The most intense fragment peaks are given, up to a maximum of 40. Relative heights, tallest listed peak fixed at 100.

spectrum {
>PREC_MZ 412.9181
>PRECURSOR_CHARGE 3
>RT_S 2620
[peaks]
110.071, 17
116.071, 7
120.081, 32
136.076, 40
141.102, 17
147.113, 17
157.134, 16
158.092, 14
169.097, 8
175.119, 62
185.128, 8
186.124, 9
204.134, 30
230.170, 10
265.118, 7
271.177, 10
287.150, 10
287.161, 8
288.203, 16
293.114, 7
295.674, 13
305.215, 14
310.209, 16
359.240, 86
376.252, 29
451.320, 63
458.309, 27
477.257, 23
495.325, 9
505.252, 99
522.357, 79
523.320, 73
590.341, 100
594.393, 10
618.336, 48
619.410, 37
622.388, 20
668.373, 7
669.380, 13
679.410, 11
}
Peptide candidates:
1. FRSNLPAK(+304.21) | 0.98
Monoisotopic mass: 1235.7311 Da
Protein match: Large ribosomal subunit protein eL33 (Rpl35a, O55142)
Location: 88-95
Taxon: Mus musculus
Order not shown by the fragments: F1-N4
Peak annotations:
451.320 y1
522.357 y2
619.410 y3
310.209 y3(2+)
505.252 b4
618.336 b5
287.150 b2-NH3
477.257 a4
590.341 a5
120.081 imm F
305.215 whole tag

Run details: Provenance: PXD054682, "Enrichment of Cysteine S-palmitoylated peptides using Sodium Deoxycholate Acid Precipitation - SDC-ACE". Species listed for the study: Acyrthosiphon pisum and Mus musculus. Sample details: material: tissue membrane protein fraction (pooled TMT mix of six tissues); tmt channels: kidney, heart, brain, liver, brown adipose tissue, white adipose tissue (2 replicates each), tissue mixture; extract: SDC-ACE enriched de-palmitoylated peptides; method: TMTpro labelling, high pH RP fractionation, Orbitrap Exploris 480, HCD; fraction: high pH fraction 04. Protein digestion was performed with trypsin. Ions fragmented via HCD.